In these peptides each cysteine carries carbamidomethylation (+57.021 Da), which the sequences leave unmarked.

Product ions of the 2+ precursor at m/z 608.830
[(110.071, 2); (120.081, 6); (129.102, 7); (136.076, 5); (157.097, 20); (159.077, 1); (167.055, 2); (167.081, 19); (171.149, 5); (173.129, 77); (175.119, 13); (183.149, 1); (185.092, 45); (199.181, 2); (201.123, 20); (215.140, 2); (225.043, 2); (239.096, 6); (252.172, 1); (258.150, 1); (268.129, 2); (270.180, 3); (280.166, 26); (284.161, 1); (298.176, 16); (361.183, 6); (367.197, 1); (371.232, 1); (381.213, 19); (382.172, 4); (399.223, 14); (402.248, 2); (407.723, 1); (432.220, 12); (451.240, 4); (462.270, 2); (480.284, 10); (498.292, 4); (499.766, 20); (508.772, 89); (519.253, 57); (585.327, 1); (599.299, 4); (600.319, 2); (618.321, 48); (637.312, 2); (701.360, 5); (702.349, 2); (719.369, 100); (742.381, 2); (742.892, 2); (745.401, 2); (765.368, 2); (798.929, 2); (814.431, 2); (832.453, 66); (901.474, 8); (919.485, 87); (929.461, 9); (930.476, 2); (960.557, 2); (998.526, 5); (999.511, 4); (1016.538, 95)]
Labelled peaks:
| m/z | ion |
|---|---|
| 175.119 | y1 +R |
| 361.183 | y3 +GE |
| 432.220 | y4 +A |
| 519.253 | y5 +S |
| 618.321 | y6 +V |
| 719.369 | y7 +T |
| 832.453 | y8 +L |
| 919.485 | y9 +S |
| 1016.538 | y10 +P |
| 508.772 | y10²⁺ |
| 201.123 | b2 +SI |
| 298.176 | b3 +P |
| 498.292 | b5 +SL |
| 701.360 | y7-H2O |
| 702.349 | y7-NH3 |
| 407.723 | y8-H2O²⁺ |
| 901.474 | y9-H2O |
| 451.240 | y9-H2O²⁺ |
| 998.526 | y10-H2O |
| 999.511 | y10-NH3 |
| 499.766 | y10-H2O²⁺ |
| 280.166 | b3-H2O |
| 367.197 | b4-H2O |
| 480.284 | b5-H2O |
| 173.129 | a2 |
| 270.180 | a3 |
| 600.319 | p-NH3²⁺ |
| 157.097 | internal PS-CO |
| 159.077 | internal SA |
| 167.081 | internal PS-H2O |
| 185.092 | internal PS |
| 215.140 | internal LT |
| 399.223 | internal PSLT |
| 585.327 | internal PSLTVS |
Assignment: SIPSLTVSAGER
Match confidence: confident
Modified residues: none
Formula: C51H89N15O19
Calculated monoisotopic mass: 1215.6459 Da
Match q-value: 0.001
Measured neutral mass: 1215.645 Da
Peptide ends: one end was not made by the enzyme
Order not fixed by the main ion series: S1-I2, G10-E11

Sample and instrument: The enzyme used for digestion was trypsin. The spectra come from Orbitrap Fusion Lumos, and fragmentation was by HCD.